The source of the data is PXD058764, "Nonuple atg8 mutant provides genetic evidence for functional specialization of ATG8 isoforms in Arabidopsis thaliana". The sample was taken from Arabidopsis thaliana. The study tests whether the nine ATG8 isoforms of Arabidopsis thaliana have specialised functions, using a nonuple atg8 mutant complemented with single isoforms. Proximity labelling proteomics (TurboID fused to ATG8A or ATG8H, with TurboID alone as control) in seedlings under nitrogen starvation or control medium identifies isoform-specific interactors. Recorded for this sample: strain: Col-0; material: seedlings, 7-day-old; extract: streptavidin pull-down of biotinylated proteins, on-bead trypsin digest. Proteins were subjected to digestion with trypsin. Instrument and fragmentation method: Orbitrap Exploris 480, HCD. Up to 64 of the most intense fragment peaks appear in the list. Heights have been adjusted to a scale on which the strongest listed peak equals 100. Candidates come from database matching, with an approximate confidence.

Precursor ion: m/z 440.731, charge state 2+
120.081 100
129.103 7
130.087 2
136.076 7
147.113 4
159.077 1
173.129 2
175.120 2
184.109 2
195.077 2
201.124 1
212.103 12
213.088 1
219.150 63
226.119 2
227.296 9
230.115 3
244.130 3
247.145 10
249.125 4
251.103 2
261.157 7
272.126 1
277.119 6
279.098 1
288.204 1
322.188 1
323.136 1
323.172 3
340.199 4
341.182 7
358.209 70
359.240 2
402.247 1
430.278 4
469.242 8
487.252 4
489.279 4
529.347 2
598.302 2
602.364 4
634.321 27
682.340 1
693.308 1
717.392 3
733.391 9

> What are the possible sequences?
FVFEPNK (prob. 99%)

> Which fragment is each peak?
imm. F (120.081) | y1-H2O (129.103) | y1-NH3 (130.087) | y1 (147.113) | internal PN-CO (184.109) | internal PN (212.103) | a2 (219.150) | y4++ (244.130) | b2 (247.145) | internal FE-CO (249.125) | y2 (261.157) | internal FE (277.119) | y3-H2O (340.199) | y3-NH3 (341.182) | y3 (358.209) | y4-H2O (469.242) | y4 (487.252) | y5 (634.321) | y6 (733.391)

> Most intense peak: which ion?
That's imm. F at m/z 120.081, in other words the immonium ion of phenylalanine.

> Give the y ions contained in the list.
y1, y2, y3, y4, y5 and y6.